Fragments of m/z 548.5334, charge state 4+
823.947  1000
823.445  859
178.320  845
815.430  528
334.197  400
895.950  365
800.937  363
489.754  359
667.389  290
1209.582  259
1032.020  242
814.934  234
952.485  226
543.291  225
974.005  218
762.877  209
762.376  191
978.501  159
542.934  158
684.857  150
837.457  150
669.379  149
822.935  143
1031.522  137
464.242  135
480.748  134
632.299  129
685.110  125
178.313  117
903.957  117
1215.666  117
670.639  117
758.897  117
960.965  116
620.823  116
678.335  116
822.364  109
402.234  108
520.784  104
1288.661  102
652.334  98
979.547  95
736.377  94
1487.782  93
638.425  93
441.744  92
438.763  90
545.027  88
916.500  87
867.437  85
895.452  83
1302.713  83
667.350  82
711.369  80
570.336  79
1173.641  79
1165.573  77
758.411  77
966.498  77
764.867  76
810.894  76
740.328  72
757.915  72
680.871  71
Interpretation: VGVEGLAHGDEAGGLSGAPVRDK
ID confidence: 0.99
Mods: none | Elemental formula: C92H151N29O33 | Precursor mass error: +0.7 ppm | Share of listed intensity explained: 31% | Cleavages seen: 11 of 22 | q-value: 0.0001 | Observed mass: 2190.104 Da | Residues the ladder does not order: V1-E4, A7-G9, E11-A12, G14-G17, A18-V20
Ions assigned:
* 334.20 = y6-H2O++
* 402.23 = c4
* 520.78 = z11++
* 620.82 = z13++
* 667.39 = y6-H2O
* 669.38 = z6
* 678.34 = z14++
* 762.38 = c17++
* 762.88 = c17++ isotope
* 810.89 = z17++
* 837.46 = c9
* 867.44 = z18++
* 895.45 = y19-NH3++
* 895.95 = c20++
* 903.96 = y19++
* 952.49 = c10
* 974.01 = c21++
* 1031.52 = c22++
* 1032.02 = c22++ isotope
* 1209.58 = c13

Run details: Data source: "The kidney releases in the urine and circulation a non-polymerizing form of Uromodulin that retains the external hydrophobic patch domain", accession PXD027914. Experimental condition: organism: Homo sapiens; method: Orbitrap Fusion Lumos, trypsin digest, EThcD. Protease for the digest: trypsin. Ions fragmented via EThcD.